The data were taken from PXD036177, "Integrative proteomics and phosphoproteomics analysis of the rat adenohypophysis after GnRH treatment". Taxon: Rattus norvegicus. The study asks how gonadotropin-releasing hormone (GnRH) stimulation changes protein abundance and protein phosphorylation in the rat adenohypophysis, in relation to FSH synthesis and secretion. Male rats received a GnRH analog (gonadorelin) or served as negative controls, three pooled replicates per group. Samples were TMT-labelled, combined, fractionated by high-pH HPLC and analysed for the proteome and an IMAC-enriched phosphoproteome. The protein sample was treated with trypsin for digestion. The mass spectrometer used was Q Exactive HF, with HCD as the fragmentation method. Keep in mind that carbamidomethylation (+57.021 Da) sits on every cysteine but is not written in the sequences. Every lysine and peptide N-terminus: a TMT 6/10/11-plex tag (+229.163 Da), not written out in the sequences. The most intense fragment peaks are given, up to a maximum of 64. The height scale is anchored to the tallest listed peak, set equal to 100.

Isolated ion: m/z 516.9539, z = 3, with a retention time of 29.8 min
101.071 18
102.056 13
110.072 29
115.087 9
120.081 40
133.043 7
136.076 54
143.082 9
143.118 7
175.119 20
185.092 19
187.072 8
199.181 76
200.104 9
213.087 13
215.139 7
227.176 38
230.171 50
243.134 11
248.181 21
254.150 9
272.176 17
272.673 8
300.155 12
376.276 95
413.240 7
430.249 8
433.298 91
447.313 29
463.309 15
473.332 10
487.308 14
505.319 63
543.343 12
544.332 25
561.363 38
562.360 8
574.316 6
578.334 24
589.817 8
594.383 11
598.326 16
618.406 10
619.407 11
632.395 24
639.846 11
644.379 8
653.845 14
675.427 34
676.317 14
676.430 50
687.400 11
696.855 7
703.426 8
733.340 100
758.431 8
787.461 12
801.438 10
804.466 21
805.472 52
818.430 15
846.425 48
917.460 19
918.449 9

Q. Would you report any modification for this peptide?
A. Yes, it carries deamidation on N4.

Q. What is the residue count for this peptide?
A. Number of residues: 11.

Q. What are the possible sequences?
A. AEMN[+0.9840]GLAAQGK, 95%

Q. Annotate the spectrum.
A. 376.276 = y1, 433.298 = y2, 632.395 = y4, 703.426 = y5, 430.249 = b2, 676.317 = b4, 733.340 = b5, 846.425 = b6, 917.460 = b7, 543.343 = y3-H2O, 544.332 = y3-NH3, 818.430 = a6, 101.071 = imm(Q), 102.056 = imm(E), 230.171 = intact tag

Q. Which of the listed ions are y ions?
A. y1, y2, y4 and y5.